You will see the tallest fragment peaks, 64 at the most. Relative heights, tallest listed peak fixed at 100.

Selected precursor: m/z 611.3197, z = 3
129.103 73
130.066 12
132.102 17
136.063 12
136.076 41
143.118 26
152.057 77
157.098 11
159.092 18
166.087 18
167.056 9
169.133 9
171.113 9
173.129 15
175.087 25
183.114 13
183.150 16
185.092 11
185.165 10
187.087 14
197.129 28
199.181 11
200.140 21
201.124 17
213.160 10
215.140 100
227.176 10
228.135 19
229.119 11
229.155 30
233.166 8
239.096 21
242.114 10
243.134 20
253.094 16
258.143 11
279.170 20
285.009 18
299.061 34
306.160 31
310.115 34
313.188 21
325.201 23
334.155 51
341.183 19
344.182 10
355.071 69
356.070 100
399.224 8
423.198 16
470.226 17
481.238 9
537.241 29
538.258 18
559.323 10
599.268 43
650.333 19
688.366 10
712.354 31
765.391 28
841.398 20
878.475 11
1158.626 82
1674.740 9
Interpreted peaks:
y1 132.102
y2 229.155
y3 344.182
y4 481.238
y5 538.258
y7 765.391
y8 878.475
b2 243.134
b7 712.354
b8 841.398
a2 215.140
Proposed peptide: ELPSGVEELLNLGHDPL
Conf.: firm, 99%
Not ruled out: none
Modifications: none; Elemental formula: C81H130N20O28; Precursor mass error: +0.5 ppm; Backbone bonds with an ion: 10 of 16; Protein: Major vault protein (Mvp, Q9EQK5); Neutral mass: 1830.937 Da; Termini: one end was not made by the enzyme

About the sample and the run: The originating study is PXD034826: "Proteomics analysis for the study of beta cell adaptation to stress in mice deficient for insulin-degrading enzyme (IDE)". Sample source (organism): Mus musculus. Conditions of this sample: strain: NOD; material: pancreatic islets. Peptides were generated by digestion with trypsin. The instrument in this experiment was timsTOF. Fragment m/z values are singly charged equivalents where a charge could be assigned, and as recorded otherwise.